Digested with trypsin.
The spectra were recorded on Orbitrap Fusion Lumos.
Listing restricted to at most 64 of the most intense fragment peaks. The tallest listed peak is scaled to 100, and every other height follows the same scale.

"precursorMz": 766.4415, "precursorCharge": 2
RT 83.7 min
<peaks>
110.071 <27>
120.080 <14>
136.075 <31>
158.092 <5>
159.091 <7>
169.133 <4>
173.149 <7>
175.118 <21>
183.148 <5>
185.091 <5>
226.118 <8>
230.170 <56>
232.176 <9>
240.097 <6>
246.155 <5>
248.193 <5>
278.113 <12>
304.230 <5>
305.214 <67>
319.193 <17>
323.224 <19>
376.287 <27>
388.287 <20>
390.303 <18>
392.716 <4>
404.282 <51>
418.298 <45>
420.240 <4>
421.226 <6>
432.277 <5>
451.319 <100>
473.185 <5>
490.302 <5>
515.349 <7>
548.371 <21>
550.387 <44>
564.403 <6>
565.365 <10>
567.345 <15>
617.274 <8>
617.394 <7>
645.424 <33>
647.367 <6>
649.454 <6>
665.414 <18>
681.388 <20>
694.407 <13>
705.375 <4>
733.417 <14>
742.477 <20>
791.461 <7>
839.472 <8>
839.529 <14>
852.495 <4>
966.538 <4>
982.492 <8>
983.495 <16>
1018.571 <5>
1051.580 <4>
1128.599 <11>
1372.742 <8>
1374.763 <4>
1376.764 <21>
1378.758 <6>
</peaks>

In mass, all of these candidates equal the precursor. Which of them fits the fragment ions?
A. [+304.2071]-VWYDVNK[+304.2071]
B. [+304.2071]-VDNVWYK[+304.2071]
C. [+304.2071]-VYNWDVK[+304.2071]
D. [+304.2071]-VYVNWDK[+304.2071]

[+304.2071]-VYNWDVK[+304.2071], option C. Matched ions (b and y): 4 for A, 3 for B, 8 for C and 5 for D.

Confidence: firm, 99%
Peaks accounted for: 136.075 -> imm(Y), 159.091 -> imm(W), 305.214 -> whole tag, 376.287 -> a1, 404.282 -> b1, 451.319 -> y1, 550.387 -> y2, 567.345 -> b2, 665.414 -> y3, 681.388 -> b3, 982.492 -> b5, 1128.599 -> y6